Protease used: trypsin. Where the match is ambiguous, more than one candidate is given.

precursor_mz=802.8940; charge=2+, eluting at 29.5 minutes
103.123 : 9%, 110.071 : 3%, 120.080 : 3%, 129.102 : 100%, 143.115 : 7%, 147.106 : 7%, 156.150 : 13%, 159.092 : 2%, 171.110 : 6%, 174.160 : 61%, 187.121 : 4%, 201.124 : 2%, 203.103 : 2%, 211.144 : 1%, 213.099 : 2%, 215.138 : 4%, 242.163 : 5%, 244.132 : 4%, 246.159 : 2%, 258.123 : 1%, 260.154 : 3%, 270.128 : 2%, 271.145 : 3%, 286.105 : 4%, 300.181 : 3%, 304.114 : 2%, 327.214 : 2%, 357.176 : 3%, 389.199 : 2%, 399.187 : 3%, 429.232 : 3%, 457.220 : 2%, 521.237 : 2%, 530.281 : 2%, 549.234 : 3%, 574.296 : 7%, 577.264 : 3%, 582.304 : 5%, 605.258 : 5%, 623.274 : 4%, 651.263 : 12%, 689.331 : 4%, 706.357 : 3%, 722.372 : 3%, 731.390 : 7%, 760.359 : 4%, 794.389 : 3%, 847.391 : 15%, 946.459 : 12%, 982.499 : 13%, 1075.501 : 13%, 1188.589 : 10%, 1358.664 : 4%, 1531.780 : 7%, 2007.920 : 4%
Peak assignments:
574.296	y5
760.359	y7
847.391	y8
946.459	y9
1075.501	y10
1188.589	y11
304.114	b3
530.281	b5
286.105	b3-H2O
399.187	b4-H2O
Candidate peptides:
#1 ESSILEVSADGENVR, 65%
#2 DSTILEVSADGENVR, 35%
The evidence is split between these peptides.